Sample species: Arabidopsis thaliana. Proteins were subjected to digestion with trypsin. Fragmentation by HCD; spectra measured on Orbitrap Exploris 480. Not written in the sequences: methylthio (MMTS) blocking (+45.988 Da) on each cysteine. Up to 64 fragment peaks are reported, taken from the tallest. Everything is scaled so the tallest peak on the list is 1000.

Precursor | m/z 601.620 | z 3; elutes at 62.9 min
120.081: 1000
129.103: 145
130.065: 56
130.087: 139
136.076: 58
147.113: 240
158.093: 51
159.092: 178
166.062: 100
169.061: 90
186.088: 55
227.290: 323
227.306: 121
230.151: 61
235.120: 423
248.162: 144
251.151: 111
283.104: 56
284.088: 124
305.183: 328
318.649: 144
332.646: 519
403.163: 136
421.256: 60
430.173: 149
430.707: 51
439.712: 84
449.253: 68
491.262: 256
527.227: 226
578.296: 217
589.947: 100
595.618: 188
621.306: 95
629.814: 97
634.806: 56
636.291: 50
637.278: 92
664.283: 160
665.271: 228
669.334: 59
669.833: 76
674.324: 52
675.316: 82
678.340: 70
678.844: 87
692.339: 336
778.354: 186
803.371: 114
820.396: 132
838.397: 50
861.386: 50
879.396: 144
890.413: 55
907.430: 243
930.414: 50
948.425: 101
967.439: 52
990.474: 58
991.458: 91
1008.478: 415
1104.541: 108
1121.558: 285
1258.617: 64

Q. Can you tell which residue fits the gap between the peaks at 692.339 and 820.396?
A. It works out to 128.057, which fits glutamine (Q) (residue mass 128.059).

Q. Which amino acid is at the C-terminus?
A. Lysine [K].

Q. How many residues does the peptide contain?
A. The peptide is 16 residues long.

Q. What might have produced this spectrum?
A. QGDFPHLTSQNSWGTK (0.99)

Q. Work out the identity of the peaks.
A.
- 120.081: F immonium
- 332.646: b6-H2O++
- 235.120: internal-PH
- 1008.478: y9+
- 692.339: y6+
- 305.183: y3+
- 1121.558: y10+
- 491.262: y4+
- 907.430: y8+
- 147.113: y1+
- 665.271: b6-NH3+
- 527.227: b5-H2O+
- 578.296: y5+
- 595.618: prec-H2O+++
- 778.354: b14++
- 159.092: W immonium
- 664.283: b6-H2O+
- 430.173: b4-H2O+
- 129.103: y1-H2O+
- 248.162: y2+
- 879.396: b8-NH3+
- 130.087: y1-NH3+
- 820.396: y7+
- 284.088: b3-NH3+
- 803.371: y7-NH3+
- 251.151: internal-HL
- 1104.541: y10-NH3+
- 629.814: y11++
- 621.306: y11-NH3++
- 991.458: y9-NH3+
- 169.061: b2-NH3+
- 678.844: y12++ M+1
- 439.712: b8-H2O++
- 675.316: y6-NH3+
- 669.833: y12-NH3++
- 678.340: y12++
- 449.253: internal-PHLT
- 1258.617: y11+
- 230.151: y2-H2O+
- 669.334: y12-H2O++
- 990.474: y9-H2O+
- 283.104: b3-H2O+
- 186.088: b2+
- 674.324: y6-H2O+
- 158.093: a2+

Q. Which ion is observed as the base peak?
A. That peak, m/z 120.081, is F immonium: the immonium ion of phenylalanine.

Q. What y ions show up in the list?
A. y1, y2, y3, y4, y5, y6, y7, y8, y9, y10, y11 and y12.

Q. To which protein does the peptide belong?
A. Protein ESSENTIAL FOR POTEXVIRUS ACCUMULATION 1 (EXA1, Q9FMM3), residues 1509 to 1524; it is shared, with other genes numbering 4.